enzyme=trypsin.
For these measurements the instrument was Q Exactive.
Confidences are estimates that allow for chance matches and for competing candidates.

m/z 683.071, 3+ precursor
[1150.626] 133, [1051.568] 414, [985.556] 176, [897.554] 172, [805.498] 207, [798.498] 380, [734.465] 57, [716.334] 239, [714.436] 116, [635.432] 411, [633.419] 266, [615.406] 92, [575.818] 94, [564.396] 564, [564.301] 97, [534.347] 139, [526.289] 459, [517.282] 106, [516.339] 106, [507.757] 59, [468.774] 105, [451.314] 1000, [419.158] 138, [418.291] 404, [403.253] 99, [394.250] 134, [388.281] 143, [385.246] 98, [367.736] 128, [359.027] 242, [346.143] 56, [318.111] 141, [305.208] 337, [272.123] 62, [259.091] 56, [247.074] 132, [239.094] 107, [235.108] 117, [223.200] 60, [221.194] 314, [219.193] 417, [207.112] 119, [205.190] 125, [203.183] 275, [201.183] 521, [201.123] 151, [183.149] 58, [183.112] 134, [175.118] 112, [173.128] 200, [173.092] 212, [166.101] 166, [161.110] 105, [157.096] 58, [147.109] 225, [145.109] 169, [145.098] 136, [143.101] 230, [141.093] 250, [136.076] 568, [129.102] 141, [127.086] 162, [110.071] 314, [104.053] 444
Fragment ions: 451.314 [y1], 136.076 [imm. Y], 564.396 [y2], 526.289 [b7^2+], 104.053 [imm. M], 1051.568 [b7], 635.432 [y3], 798.498 [y4], 305.208 [cleaved tag], 633.419 [b3], 173.092 [int TA], 805.498 [b5], 173.128 [int TV-CO], 897.554 [y5], 201.123 [int TV], 318.111 [int AMD], 534.347 [b2], 419.158 [int TAMD], 183.112 [int TV-H2O], 394.250 [b5-H2O^2+], 1150.626 [b8], 247.074 [int MD], 367.736 [b4^2+], 517.282 [b7-H2O^2+], 516.339 [b2-H2O], 468.774 [b6^2+], 403.253 [b5^2+], 575.818 [b8^2+], 615.406 [b3-H2O], 734.465 [b4]
Possible sequences: {"K(itraq8)TVTAMDVVYALK(itraq8)": 0.80, "(itraq8)-KTVTAMDVVYALK(itraq8)": 0.15}
Observed mass: 2046.191 Da